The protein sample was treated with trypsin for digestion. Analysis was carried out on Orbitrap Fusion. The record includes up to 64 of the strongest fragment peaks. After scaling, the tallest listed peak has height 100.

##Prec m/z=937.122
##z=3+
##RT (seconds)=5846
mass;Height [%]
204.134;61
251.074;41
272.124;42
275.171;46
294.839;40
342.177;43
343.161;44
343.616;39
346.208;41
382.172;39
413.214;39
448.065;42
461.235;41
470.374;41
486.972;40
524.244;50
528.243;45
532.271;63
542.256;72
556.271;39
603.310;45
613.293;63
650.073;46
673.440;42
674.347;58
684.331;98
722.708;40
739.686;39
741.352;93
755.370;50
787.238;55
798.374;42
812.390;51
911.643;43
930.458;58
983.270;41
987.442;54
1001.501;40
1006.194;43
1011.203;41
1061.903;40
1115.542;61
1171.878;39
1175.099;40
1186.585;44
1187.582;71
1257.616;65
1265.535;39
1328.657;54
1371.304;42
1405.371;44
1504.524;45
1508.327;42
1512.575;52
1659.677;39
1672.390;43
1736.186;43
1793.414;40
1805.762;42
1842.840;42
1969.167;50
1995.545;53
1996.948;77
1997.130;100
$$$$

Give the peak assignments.
204.134,y2 +GK
275.171,y3 +A
346.208,y4 +A
461.235,y5 +D
532.271,y6 +A
603.310,y7 +A
674.347,y8 +A
930.458,y10 +QQ
1001.501,y11 +A
1115.542,y12 +N
1186.585,y13 +A
1257.616,y14 +A
1328.657,y15 +A
272.124,b3 +AAE
343.161,b4 +A
542.256,b6 +QA
613.293,b7 +A
684.331,b8 +A
755.370,b9 +A
812.390,b10 +G
524.244,b6-H2O
342.177,int(AQAA)

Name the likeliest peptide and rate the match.
AAEAQAAAAGAAEQAQAAAANAQQAAADAAGK (confidence 0.99)